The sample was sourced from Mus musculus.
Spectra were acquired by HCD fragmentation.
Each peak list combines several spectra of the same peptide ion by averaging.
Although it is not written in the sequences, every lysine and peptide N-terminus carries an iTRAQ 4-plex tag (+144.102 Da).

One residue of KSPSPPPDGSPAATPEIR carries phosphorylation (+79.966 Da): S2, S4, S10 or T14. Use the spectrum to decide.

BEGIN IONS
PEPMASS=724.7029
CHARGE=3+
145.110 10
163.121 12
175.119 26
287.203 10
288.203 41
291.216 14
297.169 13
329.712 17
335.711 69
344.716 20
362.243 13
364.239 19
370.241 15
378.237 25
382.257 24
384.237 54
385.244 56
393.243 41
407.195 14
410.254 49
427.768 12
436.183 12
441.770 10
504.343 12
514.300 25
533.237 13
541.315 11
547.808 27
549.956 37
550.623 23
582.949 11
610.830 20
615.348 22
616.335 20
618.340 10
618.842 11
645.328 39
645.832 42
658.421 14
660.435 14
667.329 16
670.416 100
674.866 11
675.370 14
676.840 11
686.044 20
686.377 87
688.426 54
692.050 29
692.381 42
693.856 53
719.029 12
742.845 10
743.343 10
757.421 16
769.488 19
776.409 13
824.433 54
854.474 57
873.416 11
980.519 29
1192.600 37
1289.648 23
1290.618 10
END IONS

Checked against y5 at 615.348, y6 at 686.377 and y8 at 854.474: S10 fits, no fit for T14. S10, not S4, is consistent with b5²⁺ at 393.243, b8²⁺ at 547.808 and b4 at 688.426. Looking at b5²⁺ at 393.243, b8²⁺ at 547.808 and b4 at 688.426, the match is with S10, not with S2. KSPSPPPDGS[+79.9663]PAATPEIR, modified at S10.

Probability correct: 99%
Labelled peaks:
145.110: intact tag
175.119: y1
288.203: y2
335.711: b4-H2O²⁺
344.716: b4²⁺
384.237: b5-H2O²⁺
393.243: b5²⁺
407.195: int. PPPD
441.770: b6²⁺
504.343: b2
514.300: y4
547.808: b8²⁺
610.830: b10-H3PO4²⁺
615.348: y5
645.328: y13-H3PO4²⁺
645.832: y13-H3PO4²⁺ isotope
660.435: a4
670.416: b4-H2O
686.377: y6
688.426: b4
692.050: p-H3PO4³⁺
692.381: p-H3PO4³⁺ isotope
693.856: y14-H3PO4²⁺
719.029: p-NH3³⁺
742.845: y14²⁺
743.343: y14²⁺ isotope
757.421: y7
854.474: y8
980.519: y10-H3PO4
1192.600: y12-H3PO4
1289.648: y13-H3PO4